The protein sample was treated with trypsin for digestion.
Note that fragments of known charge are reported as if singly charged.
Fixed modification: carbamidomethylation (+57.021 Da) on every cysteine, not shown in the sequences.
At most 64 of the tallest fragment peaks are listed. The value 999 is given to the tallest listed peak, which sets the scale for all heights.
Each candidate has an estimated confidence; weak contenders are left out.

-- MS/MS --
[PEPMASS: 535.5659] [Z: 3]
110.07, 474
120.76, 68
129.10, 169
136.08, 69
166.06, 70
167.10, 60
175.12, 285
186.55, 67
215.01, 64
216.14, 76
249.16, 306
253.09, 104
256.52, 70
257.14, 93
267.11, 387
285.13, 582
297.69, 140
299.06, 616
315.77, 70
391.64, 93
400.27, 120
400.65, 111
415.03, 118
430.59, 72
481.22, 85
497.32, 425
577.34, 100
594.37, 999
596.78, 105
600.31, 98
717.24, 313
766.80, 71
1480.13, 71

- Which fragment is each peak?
  175.12 [y1 +R], 400.27 [y3 +PK], 497.32 [y4 +P], 249.16 [y4²⁺], 594.37 [y5 +P], 297.69 [y5²⁺], 285.13 [b2 +FH], 717.24 [b6], 577.34 [y5-NH3], 257.14 [a2], 253.09 [HD internal], 110.07 [immonium H]

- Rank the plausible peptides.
  1. FHDDSDM[Oxidation]M[Oxidation]PPPKR (high, 99%)

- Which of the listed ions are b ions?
  b2 and b6.

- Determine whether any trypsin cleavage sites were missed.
  Count: 1. Location: after K12.

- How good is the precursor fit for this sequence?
  The theoretical value, m/z 535.5659, yields a relative error of 0.0 ppm.